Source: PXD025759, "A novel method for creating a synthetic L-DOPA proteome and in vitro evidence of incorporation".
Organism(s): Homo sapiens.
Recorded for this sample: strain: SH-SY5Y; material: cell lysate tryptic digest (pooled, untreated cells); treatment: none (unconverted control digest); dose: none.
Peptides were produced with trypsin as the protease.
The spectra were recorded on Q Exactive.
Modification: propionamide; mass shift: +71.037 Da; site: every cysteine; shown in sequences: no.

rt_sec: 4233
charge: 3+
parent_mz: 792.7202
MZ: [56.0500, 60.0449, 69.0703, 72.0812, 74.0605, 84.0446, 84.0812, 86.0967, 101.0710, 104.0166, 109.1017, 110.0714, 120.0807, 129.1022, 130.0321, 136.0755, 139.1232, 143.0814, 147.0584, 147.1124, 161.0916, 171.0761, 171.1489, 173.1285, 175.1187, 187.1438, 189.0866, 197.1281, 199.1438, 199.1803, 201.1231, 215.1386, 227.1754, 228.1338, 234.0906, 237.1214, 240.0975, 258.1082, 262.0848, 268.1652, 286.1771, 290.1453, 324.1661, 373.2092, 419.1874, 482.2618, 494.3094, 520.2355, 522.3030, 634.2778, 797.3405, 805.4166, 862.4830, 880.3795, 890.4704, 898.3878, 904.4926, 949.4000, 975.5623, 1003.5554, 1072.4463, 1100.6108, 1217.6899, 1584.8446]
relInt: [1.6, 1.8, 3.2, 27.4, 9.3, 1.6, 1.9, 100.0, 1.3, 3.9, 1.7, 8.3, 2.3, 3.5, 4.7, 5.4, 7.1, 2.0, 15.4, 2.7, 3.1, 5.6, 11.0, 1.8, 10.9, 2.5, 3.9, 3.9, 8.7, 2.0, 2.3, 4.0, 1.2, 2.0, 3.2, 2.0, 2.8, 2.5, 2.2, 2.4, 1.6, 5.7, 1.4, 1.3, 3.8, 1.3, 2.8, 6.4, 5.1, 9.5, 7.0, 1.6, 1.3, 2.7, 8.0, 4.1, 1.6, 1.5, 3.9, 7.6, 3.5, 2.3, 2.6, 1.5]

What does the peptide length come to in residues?
It contains 21 residues.

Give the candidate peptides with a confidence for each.
VVSVHPGDVLITSCTYNTEDR
Chance of being right: 99%

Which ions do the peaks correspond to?
mz,ion
60.0449,immonium S
72.0812,immonium V
74.0605,immonium T
84.0446,immonium E-H2O
86.0967,immonium L/I
110.0714,immonium H
136.0755,immonium Y
161.0916,TS-CO internal
171.0761,TS-H2O internal
171.1489,a2+
175.1187,y1+
187.1438,IT-CO internal
189.0866,TS internal
197.1281,IT-H2O internal
199.1438,b2+
199.1803,LI-CO internal
215.1386,IT internal
227.1754,LI internal
234.0906,SC-CO internal
262.0848,SC internal
268.1652,b3-H2O+
286.1771,b3+
290.1453,y2+
324.1661,SVH internal
419.1874,y3+
482.2618,PGDVL internal
494.3094,a5+
520.2355,y4+
522.3030,b5+
634.2778,y5+
797.3405,y6+
880.3795,y7-H2O+
890.4704,b9+
898.3878,y7+
975.5623,a10+
1003.5554,b10+
1217.6899,b12+